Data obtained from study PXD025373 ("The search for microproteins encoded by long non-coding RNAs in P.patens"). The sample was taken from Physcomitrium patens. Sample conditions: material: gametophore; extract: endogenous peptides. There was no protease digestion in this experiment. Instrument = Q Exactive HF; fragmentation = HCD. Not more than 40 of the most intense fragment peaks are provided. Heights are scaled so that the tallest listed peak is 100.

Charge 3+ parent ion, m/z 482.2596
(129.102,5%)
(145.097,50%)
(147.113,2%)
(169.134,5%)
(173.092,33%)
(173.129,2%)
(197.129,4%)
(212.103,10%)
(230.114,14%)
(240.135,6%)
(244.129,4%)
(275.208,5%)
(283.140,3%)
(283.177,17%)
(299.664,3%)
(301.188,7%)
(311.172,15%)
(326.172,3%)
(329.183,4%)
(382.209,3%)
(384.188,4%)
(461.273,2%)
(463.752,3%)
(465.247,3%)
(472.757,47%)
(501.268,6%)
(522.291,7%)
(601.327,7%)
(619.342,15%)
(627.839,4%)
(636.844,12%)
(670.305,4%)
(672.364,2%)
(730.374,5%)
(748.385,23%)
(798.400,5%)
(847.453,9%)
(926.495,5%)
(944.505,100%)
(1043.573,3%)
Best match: TAAGTVPVEGTGEKK - 99%
Chemical formula: C61H105N17O23 | Monoisotopic mass: 1443.7569 Da | Explained intensity: 86% | Bonds covered: 11 of 14 | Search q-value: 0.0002 | Taxon: Physcomitrium patens | Measured neutral mass: 1443.757 Da | Order not shown by the fragments: G4-T5, G10-T11, G12-E13
Peak labels:
147.113,y(1)
275.208,y(2)
461.273,y(4)
619.342,y(6)
748.385,y(7)
847.453,y(8)
944.505,y(9)
472.757,y(9)^2+
1043.573,y(10)
522.291,y(10)^2+
601.327,y(12)^2+
636.844,y(13)^2+
672.364,y(14)^2+
173.092,b(2)
244.129,b(3)
501.268,b(6)
129.102,y(1)-H2O
730.374,y(7)-H2O
926.495,y(9)-H2O
463.752,y(9)-H2O^2+
627.839,y(13)-H2O^2+
283.140,b(4)-H2O
384.188,b(5)-H2O
145.097,a(2)
169.134,internal VP-CO
197.129,internal VP
212.103,internal AGT-H2O
230.114,internal AGT
326.172,internal PVE
329.183,internal AGTV